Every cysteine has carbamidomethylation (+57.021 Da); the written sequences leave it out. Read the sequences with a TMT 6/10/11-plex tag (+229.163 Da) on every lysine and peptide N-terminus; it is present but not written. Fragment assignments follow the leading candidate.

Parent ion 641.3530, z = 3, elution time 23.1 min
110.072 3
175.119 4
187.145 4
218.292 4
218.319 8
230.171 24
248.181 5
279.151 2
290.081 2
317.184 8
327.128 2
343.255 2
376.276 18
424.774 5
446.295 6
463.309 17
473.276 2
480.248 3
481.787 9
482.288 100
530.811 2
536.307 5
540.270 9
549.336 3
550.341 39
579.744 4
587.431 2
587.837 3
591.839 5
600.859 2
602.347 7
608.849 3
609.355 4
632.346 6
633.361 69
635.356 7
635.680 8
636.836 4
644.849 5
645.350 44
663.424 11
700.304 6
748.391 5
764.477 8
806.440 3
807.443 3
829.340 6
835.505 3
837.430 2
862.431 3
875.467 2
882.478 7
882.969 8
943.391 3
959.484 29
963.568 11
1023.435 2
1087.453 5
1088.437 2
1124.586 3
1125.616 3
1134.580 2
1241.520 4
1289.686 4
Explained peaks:
y(1) 376.276
y(2) 536.307
y(3) 633.361
y(3)++ 317.184
y(4) 748.391
y(5) 862.431
y(6) 959.484
y(6)++ 480.248
b(1) 587.431
b(3)++ 424.774
b(4) 963.568
b(4)++ 482.288
b(5)++ 530.811
b(6)++ 587.837
b(7) 1289.686
b(7)++ 645.350
b(7)-NH3++ 636.836
parent-NH3+++ 635.680
int NDP 327.128
tag ion 230.171
Ranking: {"KFNDPNDPCK": "almost certain"}
Theoretical neutral mass: 1921.0336 Da
Precursor error: +1.8 ppm
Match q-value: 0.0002
From protein: ATP-dependent RNA helicase SUPV3L1, mitochondrial (Supv3l1, Q5EBA1)
Order not fixed by the main ion series: F2-N3

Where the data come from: Origin (species): Rattus norvegicus. Recorded for this sample: material: adenohypophysis; multiplexed conditions: negative control and GnRH (gonadorelin) treated. Proteins were proteolysed with trypsin. Setup: Q Exactive HF, HCD.